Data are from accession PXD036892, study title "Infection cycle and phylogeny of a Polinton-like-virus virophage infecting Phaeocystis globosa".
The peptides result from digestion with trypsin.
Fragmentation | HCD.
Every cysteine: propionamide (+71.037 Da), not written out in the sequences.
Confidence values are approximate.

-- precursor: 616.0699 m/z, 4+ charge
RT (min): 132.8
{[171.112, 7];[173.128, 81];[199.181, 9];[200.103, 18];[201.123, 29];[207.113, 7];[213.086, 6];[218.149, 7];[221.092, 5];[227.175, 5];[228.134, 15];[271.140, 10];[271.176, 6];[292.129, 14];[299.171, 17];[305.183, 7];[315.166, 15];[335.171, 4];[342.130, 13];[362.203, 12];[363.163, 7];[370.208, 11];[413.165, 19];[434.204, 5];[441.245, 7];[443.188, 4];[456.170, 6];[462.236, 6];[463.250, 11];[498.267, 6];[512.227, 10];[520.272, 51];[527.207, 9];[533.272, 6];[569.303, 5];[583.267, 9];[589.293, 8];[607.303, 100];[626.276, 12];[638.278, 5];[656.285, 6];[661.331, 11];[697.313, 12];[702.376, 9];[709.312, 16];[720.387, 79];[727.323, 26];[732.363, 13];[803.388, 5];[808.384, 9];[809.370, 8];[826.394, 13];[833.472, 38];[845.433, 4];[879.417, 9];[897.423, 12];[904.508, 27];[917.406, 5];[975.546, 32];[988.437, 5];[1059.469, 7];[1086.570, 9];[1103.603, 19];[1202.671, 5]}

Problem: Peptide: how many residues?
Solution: The peptide has 26 residues.

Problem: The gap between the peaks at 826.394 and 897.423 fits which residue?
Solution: For a gap of 71.029, the match is alanine (A), with residue mass 71.037.

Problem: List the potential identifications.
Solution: SINPDEAVAYGAAVQAAILSGTGSAK (confidence 0.99)

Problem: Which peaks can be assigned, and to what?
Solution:
171.112,int(AV)
173.128,a_2
199.181,int(IL-CO)
200.103,int(QA)
201.123,b_2
213.086,int(PD)
218.149,y_2
221.092,int(YG)
227.175,int(IL)
228.134,int(IN)
271.140,int(QAA)
292.129,int(AYG)
299.171,int(AVQ)
305.183,y_3
315.166,b_3
342.130,int(PDE)
362.203,y_4
363.163,int(AYGA)
370.208,int(AAVQ)
413.165,int(PDEA)
456.170,int(NPDE)
463.250,y_5
520.272,y_6
583.267,int(PDEAVA)
589.293,y_7-H2O
607.303,y_7
638.278,b_6-H2O
656.285,b_6
702.376,y_8-H2O
709.312,b_7-H2O
720.387,y_8
727.323,b_7
808.384,b_8-H2O
809.370,b_8-NH3
826.394,b_8
833.472,y_9
879.417,b_9-H2O
897.423,b_9
904.508,y_10
975.546,y_11
1086.570,y_12-NH3
1103.603,y_12
1202.671,y_13

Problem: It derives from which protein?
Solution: Heat shock protein 70 (PANT1444_LOCUS8553, A0A7S0HIU1, Phaeocystis antarctica), residues 79 to 104.